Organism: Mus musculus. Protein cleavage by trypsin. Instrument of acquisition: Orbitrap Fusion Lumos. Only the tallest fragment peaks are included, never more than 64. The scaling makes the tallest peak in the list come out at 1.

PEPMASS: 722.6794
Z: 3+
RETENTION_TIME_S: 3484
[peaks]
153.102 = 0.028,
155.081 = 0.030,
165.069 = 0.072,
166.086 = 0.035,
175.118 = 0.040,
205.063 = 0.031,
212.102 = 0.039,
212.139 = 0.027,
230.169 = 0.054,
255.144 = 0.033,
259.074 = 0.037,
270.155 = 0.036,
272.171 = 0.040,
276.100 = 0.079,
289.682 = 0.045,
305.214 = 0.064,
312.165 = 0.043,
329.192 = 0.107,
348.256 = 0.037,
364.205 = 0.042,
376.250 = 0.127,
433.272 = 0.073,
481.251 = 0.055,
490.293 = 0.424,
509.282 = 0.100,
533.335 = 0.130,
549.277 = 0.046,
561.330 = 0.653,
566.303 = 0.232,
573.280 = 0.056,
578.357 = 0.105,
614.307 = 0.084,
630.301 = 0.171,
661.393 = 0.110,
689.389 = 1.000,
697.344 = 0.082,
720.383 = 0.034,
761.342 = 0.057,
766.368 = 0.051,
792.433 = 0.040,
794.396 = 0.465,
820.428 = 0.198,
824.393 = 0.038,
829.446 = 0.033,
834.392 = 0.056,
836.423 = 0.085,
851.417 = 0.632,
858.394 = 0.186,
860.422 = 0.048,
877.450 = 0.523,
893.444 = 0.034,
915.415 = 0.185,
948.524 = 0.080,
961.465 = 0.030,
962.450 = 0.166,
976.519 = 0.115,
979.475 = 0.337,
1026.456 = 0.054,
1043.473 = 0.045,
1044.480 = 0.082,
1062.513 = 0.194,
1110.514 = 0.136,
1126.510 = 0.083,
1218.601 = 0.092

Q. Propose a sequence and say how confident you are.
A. [TMTpro]-AGGAQMGVM[Oxidation]QGPMGPM[Oxidation]GPR
Confidence in the match: very strong

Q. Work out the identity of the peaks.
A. 155.08: internal GP, 175.12: y1, 205.06: internal M[Oxidation]G, 255.14: y2-NH3, 272.17: y2, 276.10: internal M[Oxidation]Q, 305.21: intact tag, 312.17: y3-NH3, 329.19: y3, 348.26: a1, 376.25: b1, 433.27: b2, 490.29: b3, 509.28: y5-CH4SO, 533.34: a4, 561.33: b4, 566.30: y6-CH4SO, 573.28: y5, 630.30: y6, 661.39: a5, 689.39: b5, 697.34: y7-CH4SO, 761.34: y7, 792.43: a6, 794.40: y8-CH4SO, 820.43: b6, 851.42: y9-CH4SO, 858.39: y8, 860.42: b7-NH3, 877.45: b7, 915.42: y9, 948.52: a8, 976.52: b8, 979.48: y10-CH4SO, 1026.46: y10-NH3, 1043.47: y10, 1126.51: y11-CH4SO